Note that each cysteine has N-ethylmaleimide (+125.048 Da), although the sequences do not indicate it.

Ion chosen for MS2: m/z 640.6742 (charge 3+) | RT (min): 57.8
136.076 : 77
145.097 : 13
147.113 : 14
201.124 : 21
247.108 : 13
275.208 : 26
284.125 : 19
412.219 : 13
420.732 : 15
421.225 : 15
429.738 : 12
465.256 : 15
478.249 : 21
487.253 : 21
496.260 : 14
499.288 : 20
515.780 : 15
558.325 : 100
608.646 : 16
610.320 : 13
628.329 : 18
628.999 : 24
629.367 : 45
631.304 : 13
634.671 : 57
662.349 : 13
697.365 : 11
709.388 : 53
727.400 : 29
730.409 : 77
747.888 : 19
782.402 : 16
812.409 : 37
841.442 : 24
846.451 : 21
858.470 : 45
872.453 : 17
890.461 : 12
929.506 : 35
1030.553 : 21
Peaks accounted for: 136.08 [imm(Y)] | 147.11 [y1] | 201.12 [a2] | 275.21 [y2] | 284.13 [int. PGE] | 412.22 [int. PGEK] | 420.73 [y8-H2O 2+] | 421.23 [y8-NH3 2+] | 429.74 [y8 2+] | 465.26 [y9 2+] | 487.25 [b9-H2O 2+] | 496.26 [b9 2+] | 515.78 [y10 2+] | 558.33 [y5] | 610.32 [b6-H2O] | 628.33 [b6] | 629.37 [y6] | 634.67 [precursor-H2O 3+] | 709.39 [b7-H2O] | 727.40 [b7] | 730.41 [y7] | 782.40 [y15 2+] | 841.44 [y8-NH3] | 846.45 [y16 2+] | 858.47 [y8] | 872.45 [b8-H2O] | 890.46 [b8] | 929.51 [y9] | 1030.55 [y10]
ID: EVKEAAVYTAQTAPGEKK, firm
Modified residues: none | Elemental formula: C84H138N22O29 | Monoisotopic mass: 1919.0000 Da | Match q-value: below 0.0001

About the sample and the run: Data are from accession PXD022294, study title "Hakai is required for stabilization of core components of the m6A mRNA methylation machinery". The biological material was derived from Drosophila melanogaster. Sample conditions: strain: S2R+; material: cells; genotype: control knockdown (lacZ dsRNA). The peptides result from digestion with trypsin. MS/MS on Q Exactive Plus, fragmentation by HCD.